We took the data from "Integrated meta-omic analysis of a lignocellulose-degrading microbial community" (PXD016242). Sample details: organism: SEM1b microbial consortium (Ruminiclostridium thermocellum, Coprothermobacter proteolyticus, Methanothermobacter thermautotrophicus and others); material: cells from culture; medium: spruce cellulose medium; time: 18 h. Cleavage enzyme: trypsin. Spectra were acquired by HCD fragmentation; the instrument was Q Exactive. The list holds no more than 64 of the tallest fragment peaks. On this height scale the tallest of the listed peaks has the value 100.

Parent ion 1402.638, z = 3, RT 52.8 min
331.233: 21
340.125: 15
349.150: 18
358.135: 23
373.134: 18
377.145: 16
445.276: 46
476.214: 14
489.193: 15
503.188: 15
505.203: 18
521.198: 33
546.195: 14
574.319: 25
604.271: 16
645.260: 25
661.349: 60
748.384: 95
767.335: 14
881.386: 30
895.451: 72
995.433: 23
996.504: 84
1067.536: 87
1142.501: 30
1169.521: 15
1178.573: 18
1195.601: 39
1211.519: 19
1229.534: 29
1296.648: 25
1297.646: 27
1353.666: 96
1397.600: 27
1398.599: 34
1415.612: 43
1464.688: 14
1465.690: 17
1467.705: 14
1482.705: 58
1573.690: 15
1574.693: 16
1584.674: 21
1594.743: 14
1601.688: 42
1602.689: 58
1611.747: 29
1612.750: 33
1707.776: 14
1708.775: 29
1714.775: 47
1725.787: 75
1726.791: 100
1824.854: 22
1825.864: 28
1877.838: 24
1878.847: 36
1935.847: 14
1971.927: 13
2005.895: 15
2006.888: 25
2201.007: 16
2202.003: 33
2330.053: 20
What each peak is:
| m/z | ion |
|---|---|
| 1726.791 | y16 iso1 |
| 1353.666 | y13 |
| 748.384 | y7 |
| 1067.536 | y10 |
| 996.504 | y9 |
| 1725.787 | y16 |
| 895.451 | y8 |
| 661.349 | y6 |
| 1482.705 | y14 |
| 1602.689 | b12 iso1 |
| 1714.775 | b13 |
| 445.276 | y4 |
| 1415.612 | b11 |
| 1601.688 | b12 |
| 1195.601 | y11 |
| 1878.847 | b14 iso1 |
| 1398.599 | b11-18 iso1 |
| 2202.003 | y21 iso1 |
| 1612.750 | y15 iso1 |
| 881.386 | b7 |
| 1142.501 | b9 |
| 1611.747 | y15 |
| 1708.775 | y16-17 |
| 1229.534 | b10 |
| 1825.864 | y17 iso1 |
| 1397.600 | b11-18 |
| 1297.646 | y12 iso1 |
| 1296.648 | y12 |
| 574.319 | y5 |
| 645.260 | b5 |
| 2006.888 | b16 iso1 |
| 1877.838 | b14 |
| 995.433 | b8 |
| 1824.854 | y17 |
| 1584.674 | b12-17 |
| 331.233 | y3 |
| 1211.519 | b10-18 |
| 373.134 | internal-NEE |
| 1178.573 | y11-17 |
| 349.150 | internal-NFS |
| 1465.690 | y14-17 |
| 2201.007 | y21 |
| 377.145 | internal-GGDF |
| 1574.693 | a12 iso1 |
| 2005.895 | b16 |
| 1573.690 | a12 |
| 476.214 | internal-DFVN |
| 546.195 | b4 |
| 1707.776 | y16-18 |
| 1464.688 | y14-18 |
| 1971.927 | y18 |
Best hit: NDW(+15.99)NVVHNFSWWIYGAGGDFVNEEGTQATFSSENALK (70%)
Observed mass: 4204.892 Da